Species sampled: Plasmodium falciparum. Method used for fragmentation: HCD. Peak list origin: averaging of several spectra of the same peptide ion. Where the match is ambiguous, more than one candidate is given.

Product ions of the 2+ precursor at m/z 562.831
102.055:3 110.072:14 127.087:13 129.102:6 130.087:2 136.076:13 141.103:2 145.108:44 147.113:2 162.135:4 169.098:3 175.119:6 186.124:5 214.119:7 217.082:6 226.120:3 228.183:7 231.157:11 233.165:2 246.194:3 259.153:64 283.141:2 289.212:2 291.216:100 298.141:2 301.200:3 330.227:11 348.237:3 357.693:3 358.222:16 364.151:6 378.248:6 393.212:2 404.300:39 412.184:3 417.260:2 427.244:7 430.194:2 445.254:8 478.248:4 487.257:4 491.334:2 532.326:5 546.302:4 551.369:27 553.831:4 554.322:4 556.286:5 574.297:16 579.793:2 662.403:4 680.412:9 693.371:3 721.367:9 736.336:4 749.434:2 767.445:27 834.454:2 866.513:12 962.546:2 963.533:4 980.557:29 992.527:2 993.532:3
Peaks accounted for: 291.216 y1+ +K(itraq4), 404.300 y2+ +L, 551.369 y3+ +F, 680.412 y4+ +E, 767.445 y5+ +S, 866.513 y6+ +V, 259.153 b1+ +(itraq4)-N, 358.222 b2+ +V, 445.254 b3+ +S, 574.297 b4+ +E, 721.367 b5+ +F, 834.454 b6+ +L, 662.403 y4-H2O+, 749.434 y5-H2O+, 427.244 b3-H2O+, 556.286 b4-H2O+, 231.157 a1+, 330.227 a2+, 417.260 a3+, 546.302 a4+, 693.371 a5+, 553.831 precursor-H2O++, 554.322 precursor-NH3++, 217.082 int. SE, 364.151 int. SEF, 102.055 E immonium, 145.108 tag ion
Leading candidate: (itraq4)-NVSEFLK(itraq4)
How sure: 99%
Modifications: an iTRAQ 4-plex tag on the N-terminus and an iTRAQ 4-plex tag on K7; Chemical formula: C46[13C]6H85N11[15N]2O14; Matched intensity: 71%; Cleavages seen: 6 of 6; From protein: Leucine aminopeptidase (LAP, Q8IL11); Residues: 152-158; Species: Plasmodium falciparum